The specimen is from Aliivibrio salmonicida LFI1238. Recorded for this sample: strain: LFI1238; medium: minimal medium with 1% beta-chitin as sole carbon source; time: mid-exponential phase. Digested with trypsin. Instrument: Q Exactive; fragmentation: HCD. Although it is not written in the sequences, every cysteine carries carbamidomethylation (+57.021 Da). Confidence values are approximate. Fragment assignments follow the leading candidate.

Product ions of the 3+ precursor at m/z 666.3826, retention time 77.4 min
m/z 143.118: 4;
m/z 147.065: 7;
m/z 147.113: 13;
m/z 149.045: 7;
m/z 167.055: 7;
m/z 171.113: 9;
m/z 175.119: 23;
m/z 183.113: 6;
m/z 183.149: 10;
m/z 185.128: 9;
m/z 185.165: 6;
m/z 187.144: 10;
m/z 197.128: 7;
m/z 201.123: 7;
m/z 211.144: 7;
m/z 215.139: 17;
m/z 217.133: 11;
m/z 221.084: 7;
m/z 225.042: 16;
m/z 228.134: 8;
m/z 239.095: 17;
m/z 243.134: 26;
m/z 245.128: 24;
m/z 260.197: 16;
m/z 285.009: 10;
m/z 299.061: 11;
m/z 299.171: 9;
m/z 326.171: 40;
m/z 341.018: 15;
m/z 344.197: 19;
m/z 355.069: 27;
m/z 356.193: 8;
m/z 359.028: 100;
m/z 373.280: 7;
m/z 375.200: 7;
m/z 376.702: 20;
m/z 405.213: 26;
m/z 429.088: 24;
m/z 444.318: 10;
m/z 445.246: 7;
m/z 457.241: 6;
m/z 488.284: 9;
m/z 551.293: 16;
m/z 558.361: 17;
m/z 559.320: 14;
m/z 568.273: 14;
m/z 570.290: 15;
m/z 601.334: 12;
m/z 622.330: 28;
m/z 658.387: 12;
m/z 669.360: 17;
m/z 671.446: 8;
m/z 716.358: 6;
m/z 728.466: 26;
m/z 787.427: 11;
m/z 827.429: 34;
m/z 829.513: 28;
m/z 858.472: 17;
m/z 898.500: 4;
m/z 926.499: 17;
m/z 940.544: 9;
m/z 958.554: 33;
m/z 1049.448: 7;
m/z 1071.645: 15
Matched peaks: 326.171: b3, 827.429: b8, 958.554: y9, 829.513: y8, 728.466: y7, 405.213: b4-18, 344.197: PFV internal, 669.360: b6, 926.499: b9, 558.361: y5, 260.197: y2, 570.290: b5, 1071.645: y10, 147.113: y1, 601.334: PFVTGV internal, 183.149: a2, 187.144: y3^2+, 444.318: y4, 940.544: y9-18, 299.171: LNA internal, 671.446: y6, 356.193: GLNA internal, 211.144: b2, 373.280: y3, 445.246: PFVT internal, 898.500: a9
Best match: PLDPFVTGVIETGLNALLK
Assignment confidence: 0.99
Modified residues: none
Chemical formula: C93H153N21O27
Precursor mass error: +0.7 ppm
Matched intensity: 42%
Cleavages seen: 15 of 18
Protein: Ubiquinone biosynthesis accessory factor UbiJ (ubiJ, B6EHA5)
Protein positions: 2-20
Protein's organism: Aliivibrio salmonicida
Measured neutral mass: 1996.126 Da
Order not fixed by the main ion series: P1-L2, P4-F5, T7-G8